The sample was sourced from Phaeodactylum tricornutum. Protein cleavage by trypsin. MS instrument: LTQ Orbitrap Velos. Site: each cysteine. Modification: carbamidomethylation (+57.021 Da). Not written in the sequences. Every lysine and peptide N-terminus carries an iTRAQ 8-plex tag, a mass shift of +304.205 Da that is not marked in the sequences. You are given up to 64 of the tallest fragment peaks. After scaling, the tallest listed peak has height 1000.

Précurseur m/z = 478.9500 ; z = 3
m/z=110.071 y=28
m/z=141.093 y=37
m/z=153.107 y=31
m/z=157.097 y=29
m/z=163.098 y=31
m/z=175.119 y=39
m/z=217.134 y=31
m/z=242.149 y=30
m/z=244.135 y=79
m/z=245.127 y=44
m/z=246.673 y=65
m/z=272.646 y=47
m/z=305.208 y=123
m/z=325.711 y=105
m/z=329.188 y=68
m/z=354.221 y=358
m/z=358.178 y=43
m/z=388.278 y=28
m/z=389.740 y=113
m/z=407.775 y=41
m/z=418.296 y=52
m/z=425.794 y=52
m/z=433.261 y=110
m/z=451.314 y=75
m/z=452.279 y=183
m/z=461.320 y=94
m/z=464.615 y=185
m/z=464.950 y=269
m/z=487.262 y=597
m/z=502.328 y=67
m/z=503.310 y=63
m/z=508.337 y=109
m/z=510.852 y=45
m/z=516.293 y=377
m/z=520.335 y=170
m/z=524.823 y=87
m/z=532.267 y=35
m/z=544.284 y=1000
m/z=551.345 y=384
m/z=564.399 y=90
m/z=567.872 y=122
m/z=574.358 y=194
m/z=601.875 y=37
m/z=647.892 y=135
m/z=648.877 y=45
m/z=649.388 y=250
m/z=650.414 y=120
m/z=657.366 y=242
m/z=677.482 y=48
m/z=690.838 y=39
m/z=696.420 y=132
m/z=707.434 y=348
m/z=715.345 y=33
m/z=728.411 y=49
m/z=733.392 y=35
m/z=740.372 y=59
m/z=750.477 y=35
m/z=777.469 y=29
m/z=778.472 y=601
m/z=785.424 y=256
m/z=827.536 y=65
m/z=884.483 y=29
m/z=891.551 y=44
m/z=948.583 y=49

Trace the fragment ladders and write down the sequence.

Precursor (3+) at m/z 478.9500: neutral mass 1433.828 Da.

y-ion series, C-terminus onward, starting at 19.018 (water plus a proton):
y1 175.119: +156.101 = R
y 487.262: +312.143 = unidentified residues
y 544.284: +57.022 = G
y 657.366: +113.082 = L/I
y 728.411: +71.045 = A
y 785.424: +57.013 = G
y 884.483: +99.059 = V
From the last y ion to the intact peptide (MH+): 550.35 = perhaps F + V, after taking off the terminal +304.21 (order unknown)

b ions in order from the N-terminus, measured from a proton (1.007):
b1 452.279: +451.272 = F with the terminal +304.21
b2 551.345: +99.066 = V
b3 650.414: +99.069 = V
b4 707.434: +57.020 = G
b5 778.472: +71.038 = A
b6 891.551: +113.079 = L/I
b7 948.583: +57.032 = G

These singly charged ions give only part of the sequence: FVVGALG[312.143 Da]R. Each L may be isoleucine.

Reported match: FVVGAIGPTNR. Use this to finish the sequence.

PTN weighs 312.143, for the gap of 312.143.
Calculated mass 1433.830 Da; observed 1433.828 Da.

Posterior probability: 99%
Peak assignments:
m/z 157.097: int. VG
m/z 175.119: y1
m/z 242.149: int. GAI
m/z 244.135: y4++
m/z 272.646: y5++
m/z 329.188: y6++
m/z 452.279: b1
m/z 487.262: y4
m/z 544.284: y5
m/z 551.345: b2
m/z 650.414: b3
m/z 657.366: y6
m/z 707.434: b4
m/z 728.411: y7
m/z 750.477: a5
m/z 778.472: b5
m/z 785.424: y8
m/z 884.483: y9
m/z 891.551: b6
m/z 948.583: b7